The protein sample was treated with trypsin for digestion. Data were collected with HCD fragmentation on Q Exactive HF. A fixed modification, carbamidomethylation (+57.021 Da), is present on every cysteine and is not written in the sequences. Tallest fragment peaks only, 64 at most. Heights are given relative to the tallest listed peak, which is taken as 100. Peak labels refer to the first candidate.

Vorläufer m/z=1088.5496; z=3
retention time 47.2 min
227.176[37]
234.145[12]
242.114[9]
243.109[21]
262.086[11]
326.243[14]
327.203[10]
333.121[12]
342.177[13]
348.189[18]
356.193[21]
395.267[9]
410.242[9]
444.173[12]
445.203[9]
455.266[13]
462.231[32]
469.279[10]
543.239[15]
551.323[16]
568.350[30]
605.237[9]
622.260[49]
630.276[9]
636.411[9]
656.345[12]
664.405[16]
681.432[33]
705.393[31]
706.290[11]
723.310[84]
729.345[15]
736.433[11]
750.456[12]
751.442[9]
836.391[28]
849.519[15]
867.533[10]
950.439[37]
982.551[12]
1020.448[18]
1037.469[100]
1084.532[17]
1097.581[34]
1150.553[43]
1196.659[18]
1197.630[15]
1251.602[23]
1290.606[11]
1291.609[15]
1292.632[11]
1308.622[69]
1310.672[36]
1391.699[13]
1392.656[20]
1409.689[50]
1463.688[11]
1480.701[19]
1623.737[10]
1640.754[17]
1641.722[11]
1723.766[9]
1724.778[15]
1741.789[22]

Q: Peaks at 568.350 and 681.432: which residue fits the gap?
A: With a residue mass of 113.084, leucine or isoleucine (L/I) matches the gap of 113.082.

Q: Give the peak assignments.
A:
227.18 → b2
234.15 → y2
243.11 → int NQ
262.09 → int TC
326.24 → b3
327.20 → int LVN
333.12 → int TCA
342.18 → int VNQ
348.19 → y3
356.19 → int NQL
444.17 → int DDVN
445.20 → y4-NH3
455.27 → int LVNQ
462.23 → y4
551.32 → b5-NH3
568.35 → b5
605.24 → y5-NH3
622.26 → y5
664.41 → b6-NH3
681.43 → b6
706.29 → y6-NH3
723.31 → y6
750.46 → b7-H2O
751.44 → b7-NH3
836.39 → y7
849.52 → b8-H2O
867.53 → b8
950.44 → y8
982.55 → b9
1020.45 → y9-NH3
1037.47 → y9
1097.58 → b10
1150.55 → y10
1196.66 → b11
1251.60 → y11
1290.61 → y12-H2O
1291.61 → y12-NH3
1308.62 → y12
1392.66 → y13-NH3
1409.69 → y13
1463.69 → y14-NH3
1480.70 → y14
1640.75 → y15
1723.77 → y16-H2O
1724.78 → y16-NH3
1741.79 → y16

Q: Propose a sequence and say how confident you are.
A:
#1 ILVNQLSVDDVNVLTCATGTLSNLTCNNSK (0.99)

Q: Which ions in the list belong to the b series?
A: b2, b3, b5, b6, b8, b9, b10 and b11.

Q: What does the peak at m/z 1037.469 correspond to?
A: mz=1037.469; ion=y9; description=the last 9 residues (SNLTCNNSK), charge 1+

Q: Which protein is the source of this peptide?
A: Junction plakoglobin (Jup, Q8WNW3), residues 395 to 424 (other genes whose proteins hold it: 7).

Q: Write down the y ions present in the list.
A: y2, y3, y4, y5, y6, y7, y8, y9, y10, y11, y12, y13, y14, y15 and y16.